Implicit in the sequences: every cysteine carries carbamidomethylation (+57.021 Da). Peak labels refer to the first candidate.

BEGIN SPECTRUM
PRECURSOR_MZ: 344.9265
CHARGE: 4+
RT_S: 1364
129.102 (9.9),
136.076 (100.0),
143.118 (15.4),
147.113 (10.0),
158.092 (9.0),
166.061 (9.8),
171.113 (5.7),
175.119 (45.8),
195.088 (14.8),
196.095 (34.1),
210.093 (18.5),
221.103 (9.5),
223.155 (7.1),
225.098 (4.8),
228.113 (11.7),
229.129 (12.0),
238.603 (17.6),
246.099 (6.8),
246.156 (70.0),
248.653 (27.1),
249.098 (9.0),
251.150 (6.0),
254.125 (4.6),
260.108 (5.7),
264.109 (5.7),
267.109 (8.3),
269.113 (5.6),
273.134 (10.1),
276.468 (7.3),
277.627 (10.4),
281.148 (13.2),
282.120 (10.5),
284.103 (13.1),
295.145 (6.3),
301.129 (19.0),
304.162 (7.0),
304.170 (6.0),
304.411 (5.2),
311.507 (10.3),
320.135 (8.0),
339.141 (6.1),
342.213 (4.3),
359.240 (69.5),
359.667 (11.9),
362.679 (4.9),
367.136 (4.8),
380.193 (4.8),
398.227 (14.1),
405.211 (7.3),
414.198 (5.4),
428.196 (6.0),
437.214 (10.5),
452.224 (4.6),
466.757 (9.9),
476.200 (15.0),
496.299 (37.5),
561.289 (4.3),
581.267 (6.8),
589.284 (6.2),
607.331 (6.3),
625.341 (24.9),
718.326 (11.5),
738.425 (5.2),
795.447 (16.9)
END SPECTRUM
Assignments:
175.119,y(1)
246.156,y(2)
359.240,y(3)
496.299,y(4)
248.653,y(4)++
625.341,y(5)
738.425,y(6)
795.447,y(7)
398.227,y(7)++
466.757,y(8)++
311.507,y(8)+++
405.211,y(11)+++
304.162,y(11)++++
301.129,b(2)
320.135,b(6)++
158.092,y(1)-NH3
229.129,y(2)-NH3
342.213,y(3)-NH3
607.331,y(5)-H2O
304.170,y(5)-H2O++
273.134,a(2)
143.118,internal GL-CO
171.113,internal GL
195.088,internal HG
223.155,internal HI-CO
225.098,internal SH
249.098,internal EH-H2O
251.150,internal HI
264.109,internal HGS-H2O
267.109,internal EH
282.120,internal HGS
339.141,internal GSHG
380.193,internal LEH
437.214,internal HGLE
136.076,Y immonium
304.411,y(11)++++ 13C
Putative peptide: YHGSHGLEHIAR
Match confidence: 99%
Chemical formula: C60H89N21O17 | Cleavages seen: 10 of 11 | Neutral mass: 1375.677 Da | Stretches of unproven order: G3-S4

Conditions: Taxonomy: Homo sapiens. Conditions of this sample: clinical group: histologically normal; time: fetal; material: liver; extract: basic reversed-phase peptide fractionation; method: basic reversed-phase fractionation, LTQ Orbitrap Elite; fraction: 23. Method used for fragmentation: HCD.